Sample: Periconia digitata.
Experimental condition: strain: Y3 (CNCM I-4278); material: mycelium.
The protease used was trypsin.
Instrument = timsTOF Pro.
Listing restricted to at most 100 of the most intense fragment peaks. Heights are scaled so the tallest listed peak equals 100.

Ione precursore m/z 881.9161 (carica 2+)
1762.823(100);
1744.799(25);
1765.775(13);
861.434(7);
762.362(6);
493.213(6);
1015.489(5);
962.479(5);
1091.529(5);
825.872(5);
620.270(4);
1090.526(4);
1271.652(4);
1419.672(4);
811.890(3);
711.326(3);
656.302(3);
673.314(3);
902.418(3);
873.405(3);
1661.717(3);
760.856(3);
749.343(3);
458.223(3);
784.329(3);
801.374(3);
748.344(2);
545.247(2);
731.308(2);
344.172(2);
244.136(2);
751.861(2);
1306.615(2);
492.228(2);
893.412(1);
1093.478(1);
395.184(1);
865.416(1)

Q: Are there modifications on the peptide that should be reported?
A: None.

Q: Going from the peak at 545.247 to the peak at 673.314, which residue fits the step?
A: Here the gap is 128.067, a match for glutamine (Q) with its residue mass of 128.059.

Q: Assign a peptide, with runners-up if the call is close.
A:
- LETNSQQTLQQGMER	0.99

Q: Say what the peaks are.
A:
- 458.223: b(4)+
- 492.228: y(4)+
- 545.247: b(5)+
- 620.270: y(5)+
- 673.314: b(6)+
- 731.308: y(6)-NH3+
- 748.344: y(6)+
- 751.861: y(13)-H2O++
- 760.856: y(13)++
- 801.374: b(7)+
- 861.434: y(7)+
- 873.405: parent-NH3++
- 902.418: b(8)+
- 962.479: y(8)+
- 1015.489: b(9)+
- 1090.526: y(9)+
- 1091.529: y(9)+ 13C
- 1419.672: y(12)+
- 1762.823: parent+

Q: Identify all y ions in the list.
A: y4, y5, y6, y7, y8, y9, y12 and y13.

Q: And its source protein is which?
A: Uncharacterized protein (PDIGIT_LOCUS10346, A0A9W4XX79), residues 277 to 291.